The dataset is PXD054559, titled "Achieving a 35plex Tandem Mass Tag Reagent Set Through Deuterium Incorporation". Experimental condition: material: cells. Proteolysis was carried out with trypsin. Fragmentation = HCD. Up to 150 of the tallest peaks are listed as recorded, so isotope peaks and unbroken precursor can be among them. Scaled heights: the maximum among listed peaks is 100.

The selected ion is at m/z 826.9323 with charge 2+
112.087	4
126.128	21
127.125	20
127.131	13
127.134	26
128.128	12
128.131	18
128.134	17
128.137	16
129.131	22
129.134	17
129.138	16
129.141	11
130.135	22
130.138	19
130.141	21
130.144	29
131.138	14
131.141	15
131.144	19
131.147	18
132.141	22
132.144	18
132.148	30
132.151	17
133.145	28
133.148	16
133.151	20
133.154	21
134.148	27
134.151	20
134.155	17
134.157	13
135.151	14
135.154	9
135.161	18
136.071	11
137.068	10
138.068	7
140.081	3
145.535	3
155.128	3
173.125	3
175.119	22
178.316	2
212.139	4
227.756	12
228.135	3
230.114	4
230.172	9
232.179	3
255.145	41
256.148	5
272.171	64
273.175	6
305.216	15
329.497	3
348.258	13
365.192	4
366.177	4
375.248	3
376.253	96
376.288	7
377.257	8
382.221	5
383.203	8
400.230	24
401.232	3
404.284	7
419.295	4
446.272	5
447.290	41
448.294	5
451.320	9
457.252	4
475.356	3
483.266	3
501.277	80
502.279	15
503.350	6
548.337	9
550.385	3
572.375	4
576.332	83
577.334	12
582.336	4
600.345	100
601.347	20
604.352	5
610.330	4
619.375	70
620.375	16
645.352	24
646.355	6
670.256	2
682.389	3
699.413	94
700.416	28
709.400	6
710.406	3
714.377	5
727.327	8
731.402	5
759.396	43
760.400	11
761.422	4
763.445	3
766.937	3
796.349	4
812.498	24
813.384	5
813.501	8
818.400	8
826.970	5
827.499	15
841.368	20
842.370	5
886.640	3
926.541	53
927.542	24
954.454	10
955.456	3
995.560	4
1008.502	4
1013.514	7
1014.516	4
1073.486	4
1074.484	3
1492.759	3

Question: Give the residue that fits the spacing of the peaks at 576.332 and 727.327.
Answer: A difference of 150.995 is observed; it matches cysteine (C) with trioxidation, residue mass 150.994.

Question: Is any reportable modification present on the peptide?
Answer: Yes; a TMTpro tag on the N-terminus and trioxidation on C4.

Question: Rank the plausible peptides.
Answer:
1. [TMTpro]-AAEC[Trioxidation]NIVVTQPR, probability 90%

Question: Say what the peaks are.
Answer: imm R-NH3 112.087 | tag reporter 126.128 | tag reporter 127.125 | tag reporter 127.131 | tag reporter 127.134 | tag reporter 128.128 | tag reporter 128.131 | tag reporter 128.134 | tag reporter 128.137 | tag reporter 129.131 | tag reporter 129.134 | tag reporter 129.138 | tag reporter 129.141 | tag reporter 130.135 | tag reporter 130.138 | tag reporter 130.141 | tag reporter 130.144 | tag reporter 131.138 | tag reporter 131.141 | tag reporter 131.144 | tag reporter 131.147 | tag reporter 132.141 | tag reporter 132.144 | tag reporter 132.148 | tag reporter 132.151 | tag reporter 133.145 | tag reporter 133.148 | tag reporter 133.151 | tag reporter 133.154 | tag reporter 134.148 | tag reporter 134.151 | tag reporter 134.155 | tag reporter 134.157 | tag reporter 135.151 | tag reporter 135.154 | tag reporter 135.161 | y1 175.119 | internal NI 228.135 | internal TQ 230.114 | y2-NH3 255.145 | y2-NH3 iso1 256.148 | y2 272.171 | y2 iso1 273.175 | intact tag 305.216 | a1 348.258 | b1 376.253 | b1 iso1 377.257 | y3-H2O 382.221 | y3-NH3 383.203 | y3 400.230 | y3 iso1 401.232 | a2 419.295 | b2 447.290 | b2 iso1 448.294 | y4-H2O 483.266 | y4 501.277 | y4 iso1 502.279 | a3 548.337 | b3 576.332 | b3 iso1 577.334 | y5-H2O 582.336 | y5 600.345 | y5 iso1 601.347 | y6-NH3 682.389 | y6 699.413 | y6 iso1 700.416 | b4 727.327 | y7 812.498 | y7 iso1 813.501 | b5 841.368 | b5 iso1 842.370 | y8 926.541 | y8 iso1 927.542 | b6 954.454 | b6 iso1 955.456

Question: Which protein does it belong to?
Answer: ATP-dependent RNA helicase A (DHX9, Q08211), residues 435 to 446.

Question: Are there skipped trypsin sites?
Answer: The peptide contains none.